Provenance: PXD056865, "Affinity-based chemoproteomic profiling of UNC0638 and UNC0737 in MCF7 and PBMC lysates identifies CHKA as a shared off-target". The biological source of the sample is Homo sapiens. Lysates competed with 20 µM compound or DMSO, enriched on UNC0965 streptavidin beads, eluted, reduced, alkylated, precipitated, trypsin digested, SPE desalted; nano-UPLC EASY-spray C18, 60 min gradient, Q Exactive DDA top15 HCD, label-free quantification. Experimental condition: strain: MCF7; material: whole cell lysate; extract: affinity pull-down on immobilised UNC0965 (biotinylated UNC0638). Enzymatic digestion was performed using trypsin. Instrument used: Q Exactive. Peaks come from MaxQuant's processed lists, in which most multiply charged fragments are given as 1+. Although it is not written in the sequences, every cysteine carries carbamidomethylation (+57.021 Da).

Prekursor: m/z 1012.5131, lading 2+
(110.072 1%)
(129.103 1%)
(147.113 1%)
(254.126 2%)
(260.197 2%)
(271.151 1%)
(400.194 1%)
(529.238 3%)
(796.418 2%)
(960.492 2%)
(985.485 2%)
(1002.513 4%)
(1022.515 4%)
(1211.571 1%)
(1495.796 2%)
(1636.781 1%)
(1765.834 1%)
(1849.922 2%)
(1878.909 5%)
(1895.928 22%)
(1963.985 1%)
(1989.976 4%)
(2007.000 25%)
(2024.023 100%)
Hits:
1. NREELGFRPEYSASQLK | high
Molecular formula: C88H138N26O29
Calculated mass: 2023.0123 Da
Error: -0.3 ppm
Explained intensity: 67%
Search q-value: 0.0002
Protein match: Poly [ADP-ribose] polymerase 1 (PARP1, P09874)
Location: 166-182
Protein's organism: Homo sapiens
Observed mass: 2023.012 Da
Annotated peaks:
ion	m/z
y1	147.113
y2	260.197
y7	796.418
y9	1022.515
y13	1495.796
b2	271.151
b3	400.194
b4	529.238
b8	1002.513
b14	1636.781
y1-H2O	129.103
b2-NH3	254.126
b8-NH3	985.485
b10-NH3	1211.571
precursor	2024.023